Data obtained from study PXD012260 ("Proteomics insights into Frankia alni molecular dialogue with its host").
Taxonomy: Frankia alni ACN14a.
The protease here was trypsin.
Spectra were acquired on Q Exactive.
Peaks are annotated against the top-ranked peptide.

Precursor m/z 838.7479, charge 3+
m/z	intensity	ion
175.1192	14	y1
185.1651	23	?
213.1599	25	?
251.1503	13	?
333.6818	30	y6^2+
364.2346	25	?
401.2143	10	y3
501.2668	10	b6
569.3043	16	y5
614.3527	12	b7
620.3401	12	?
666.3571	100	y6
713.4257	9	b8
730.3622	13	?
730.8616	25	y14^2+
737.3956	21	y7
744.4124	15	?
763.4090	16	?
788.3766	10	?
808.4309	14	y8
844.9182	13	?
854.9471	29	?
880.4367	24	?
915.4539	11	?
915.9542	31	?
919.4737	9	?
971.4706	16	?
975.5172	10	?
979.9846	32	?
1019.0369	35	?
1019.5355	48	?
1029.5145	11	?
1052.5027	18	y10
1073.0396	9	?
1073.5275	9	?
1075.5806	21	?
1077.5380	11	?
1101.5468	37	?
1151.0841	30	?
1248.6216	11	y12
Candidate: AALSSALVDPEPDPVDEAAPPAPER
Confidence: high, 99%
Modifications: none | Elemental formula: C109H172N28O40 | Monoisotopic mass: 2513.2286 Da | Precursor error: -2.7 ppm | Backbone bonds with an ion: 12 of 24 | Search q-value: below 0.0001 | Measured neutral mass: 2513.222 Da | Order not shown by the fragments: A1-A6, D9-E11, P12-D13, P14-V15, D16-E17, P21-A22, P23-E24